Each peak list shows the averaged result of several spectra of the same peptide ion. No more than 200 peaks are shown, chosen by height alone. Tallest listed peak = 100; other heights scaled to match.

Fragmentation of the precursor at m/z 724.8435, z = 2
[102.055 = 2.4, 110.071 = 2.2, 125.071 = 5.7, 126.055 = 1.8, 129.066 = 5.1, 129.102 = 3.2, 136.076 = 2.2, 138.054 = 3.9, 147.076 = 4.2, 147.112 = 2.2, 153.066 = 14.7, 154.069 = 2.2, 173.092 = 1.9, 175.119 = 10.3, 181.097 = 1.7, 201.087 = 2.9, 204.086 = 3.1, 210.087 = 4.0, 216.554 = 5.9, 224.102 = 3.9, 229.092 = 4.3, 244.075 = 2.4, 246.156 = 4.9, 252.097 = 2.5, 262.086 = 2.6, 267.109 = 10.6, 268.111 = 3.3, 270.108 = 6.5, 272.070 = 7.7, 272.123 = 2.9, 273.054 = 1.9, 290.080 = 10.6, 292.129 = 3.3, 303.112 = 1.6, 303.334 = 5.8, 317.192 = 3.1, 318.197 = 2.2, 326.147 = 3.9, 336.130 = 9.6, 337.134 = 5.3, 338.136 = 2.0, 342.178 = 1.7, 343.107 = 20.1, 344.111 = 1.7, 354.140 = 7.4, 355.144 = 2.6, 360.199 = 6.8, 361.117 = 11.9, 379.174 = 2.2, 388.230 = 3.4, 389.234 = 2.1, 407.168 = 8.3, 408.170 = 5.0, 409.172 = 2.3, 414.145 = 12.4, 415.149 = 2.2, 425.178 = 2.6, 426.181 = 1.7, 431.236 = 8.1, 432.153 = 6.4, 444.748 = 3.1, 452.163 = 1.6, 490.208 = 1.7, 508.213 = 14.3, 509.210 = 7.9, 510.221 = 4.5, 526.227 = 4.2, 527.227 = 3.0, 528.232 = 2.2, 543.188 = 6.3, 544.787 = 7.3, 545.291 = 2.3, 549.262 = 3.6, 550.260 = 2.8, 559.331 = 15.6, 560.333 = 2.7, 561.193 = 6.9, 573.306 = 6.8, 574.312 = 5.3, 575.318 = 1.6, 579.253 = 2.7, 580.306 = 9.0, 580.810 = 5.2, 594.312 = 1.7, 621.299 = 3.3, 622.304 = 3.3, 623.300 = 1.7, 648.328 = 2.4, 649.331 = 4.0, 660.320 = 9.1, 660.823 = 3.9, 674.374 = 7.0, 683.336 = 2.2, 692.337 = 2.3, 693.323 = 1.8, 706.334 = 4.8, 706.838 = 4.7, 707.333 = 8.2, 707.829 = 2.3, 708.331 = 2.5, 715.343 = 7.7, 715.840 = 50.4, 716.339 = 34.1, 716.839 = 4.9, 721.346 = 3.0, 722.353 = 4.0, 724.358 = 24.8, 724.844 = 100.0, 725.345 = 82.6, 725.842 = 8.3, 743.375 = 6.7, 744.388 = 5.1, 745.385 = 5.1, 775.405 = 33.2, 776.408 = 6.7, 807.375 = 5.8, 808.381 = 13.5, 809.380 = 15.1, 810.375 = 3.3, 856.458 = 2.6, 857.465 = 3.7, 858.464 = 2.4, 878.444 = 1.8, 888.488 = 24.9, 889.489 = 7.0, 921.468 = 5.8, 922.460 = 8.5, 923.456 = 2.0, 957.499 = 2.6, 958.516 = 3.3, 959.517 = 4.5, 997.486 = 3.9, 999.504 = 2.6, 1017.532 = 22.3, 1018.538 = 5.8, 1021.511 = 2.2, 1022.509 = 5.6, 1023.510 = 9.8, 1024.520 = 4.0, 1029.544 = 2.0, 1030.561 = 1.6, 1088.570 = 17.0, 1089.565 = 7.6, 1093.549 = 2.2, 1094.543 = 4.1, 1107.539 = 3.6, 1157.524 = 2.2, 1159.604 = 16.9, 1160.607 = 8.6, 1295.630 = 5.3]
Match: EC(+57.02)AAEITDKAGQR
Estimated probability: 0.99
Formula: C57H97N19O23S | Intensity explained: 57% | Bond coverage: 10 of 12 | Organism: Escherichia coli | Order not fixed by the main ion series: T7-D8, G11-Q12
Fragment matches:
724.844,precursor^2
725.345,precursor^2 13C
715.840,precursor-H2O^2
716.339,precursor-H2O^2 13C
775.405,y7
888.488,y8
1017.532,y9
343.107,b3-H2O
1088.570,y10
1159.604,y11
559.331,y5
414.145,b4-H2O
361.117,b3
290.080,b2
175.119,y1
660.320,y12^2
580.306,y11^2
1160.607,y11 13C
725.842,precursor^2 13C2
431.236,y4
272.070,b2-H2O
1089.565,y10 13C
544.787,y10^2
889.489,y8 13C
561.193,b5
360.199,y3
776.408,y7 13C
432.153,b4
543.188,b5-H2O
1018.538,y9 13C
580.810,y11^2 13C
129.066,internal AG
716.839,precursor-H2O^2 13C2
660.823,y12^2 13C
444.748,y8^2
201.087,internal AE
272.123,internal AAE
560.333,y5 13C
262.086,a2
102.055,a1
545.291,y10^2 13C
415.149,b4-H2O 13C
173.092,internal AE-CO
344.111,b3-H2O 13C
303.112,internal C(+57.02)AA

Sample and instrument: The sample comes from Escherichia coli. The fragmentation method was HCD.